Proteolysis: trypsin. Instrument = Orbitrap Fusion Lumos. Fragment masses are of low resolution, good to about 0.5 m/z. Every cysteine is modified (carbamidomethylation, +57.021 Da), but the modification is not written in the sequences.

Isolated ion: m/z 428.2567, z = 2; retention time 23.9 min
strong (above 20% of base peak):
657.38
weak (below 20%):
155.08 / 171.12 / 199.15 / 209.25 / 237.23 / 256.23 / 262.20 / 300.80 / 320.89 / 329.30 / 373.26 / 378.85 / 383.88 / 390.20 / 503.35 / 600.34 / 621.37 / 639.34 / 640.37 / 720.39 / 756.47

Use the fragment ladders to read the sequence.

Since the precursor at m/z 428.2567 has charge 2+, its neutral mass is 854.499 Da.

y series, C-terminal end first, starting from the mass of water plus a proton (19.018):
y2 262.20: +243.18 = tentatively D + K/Q, or E + N, or G + W, or R + S, order unknown
y3 390.20: +128.00 = K/Q
y4 503.35: +113.15 = L/I
y5 600.34: +96.99 = P
y6 657.38: +57.04 = G
y7 756.47: +99.09 = V
Spacing between the final y ion and MH+: 99.04 = V

Stepping through the b ions from the N-terminus, beginning from a proton (1.007):
b2 199.15: +198.14 = tentatively P + T, or V + V, order unknown
b3 256.23: +57.08 = G

That gives VVGPL(K/Q)[gap 243.18]; these steps do not settle the rest. L = Leu or Ile.

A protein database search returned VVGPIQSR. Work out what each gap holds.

The gap of 243.18 is SR, calculated 243.133.
The peptide's calculated mass is 854.497 Da.

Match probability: 0.99
Identified fragments: a2 at 171.12 | b2 at 199.15 | b3 at 256.23 | y2 at 262.20 | y5²⁺ at 300.80 | y6²⁺ at 329.30 | y3 at 390.20 | y4 at 503.35 | y5 at 600.34 | y6-H2O at 639.34 | y6-NH3 at 640.37 | y6 at 657.38 | y7 at 756.47